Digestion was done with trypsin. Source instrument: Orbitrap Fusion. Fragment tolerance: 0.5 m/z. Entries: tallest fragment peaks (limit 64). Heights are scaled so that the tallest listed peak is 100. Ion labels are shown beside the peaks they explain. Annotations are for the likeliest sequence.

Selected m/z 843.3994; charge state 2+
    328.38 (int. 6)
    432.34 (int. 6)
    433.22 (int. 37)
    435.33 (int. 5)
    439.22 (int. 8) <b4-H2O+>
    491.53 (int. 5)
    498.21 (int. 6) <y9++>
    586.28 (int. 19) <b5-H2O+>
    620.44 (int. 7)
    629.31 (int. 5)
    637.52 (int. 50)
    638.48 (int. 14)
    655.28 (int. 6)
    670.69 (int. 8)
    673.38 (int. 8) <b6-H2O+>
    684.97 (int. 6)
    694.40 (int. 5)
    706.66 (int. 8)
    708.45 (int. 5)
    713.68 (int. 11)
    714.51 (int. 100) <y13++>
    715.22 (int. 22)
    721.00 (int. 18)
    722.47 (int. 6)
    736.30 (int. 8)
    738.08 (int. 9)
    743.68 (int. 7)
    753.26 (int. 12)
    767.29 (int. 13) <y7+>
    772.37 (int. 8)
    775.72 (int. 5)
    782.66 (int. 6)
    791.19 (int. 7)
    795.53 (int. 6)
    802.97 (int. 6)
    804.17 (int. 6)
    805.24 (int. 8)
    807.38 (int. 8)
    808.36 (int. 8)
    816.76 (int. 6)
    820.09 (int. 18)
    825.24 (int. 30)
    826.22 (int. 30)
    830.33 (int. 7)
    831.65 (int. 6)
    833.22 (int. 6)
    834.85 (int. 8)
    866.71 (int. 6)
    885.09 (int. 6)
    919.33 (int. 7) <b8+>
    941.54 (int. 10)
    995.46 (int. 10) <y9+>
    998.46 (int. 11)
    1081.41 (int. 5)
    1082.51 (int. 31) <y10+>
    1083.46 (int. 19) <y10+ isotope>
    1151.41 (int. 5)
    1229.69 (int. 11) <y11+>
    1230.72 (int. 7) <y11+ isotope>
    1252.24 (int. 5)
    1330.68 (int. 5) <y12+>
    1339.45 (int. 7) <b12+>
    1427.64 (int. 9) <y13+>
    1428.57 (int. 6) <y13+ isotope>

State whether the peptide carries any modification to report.
No, there is none to report.

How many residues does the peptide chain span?
15 amino acid residues.

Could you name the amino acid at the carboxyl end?
That is lysine (K).

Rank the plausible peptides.
EEPTFSEVFEGSSLK [0.99]

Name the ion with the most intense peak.
Ion y13++ is the peak at m/z 714.51: the last 13 residues (PTFSEVFEGSSLK), charge 2+.

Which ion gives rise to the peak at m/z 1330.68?
The m/z 1330.68 peak is y12+, meaning the last 12 residues (TFSEVFEGSSLK), charge 1+.

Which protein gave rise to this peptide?
Major facilitator superfamily (MFS) profile domain-containing protein (KP509_09G033900, A0A8T2U9I4), residues 350 to 364.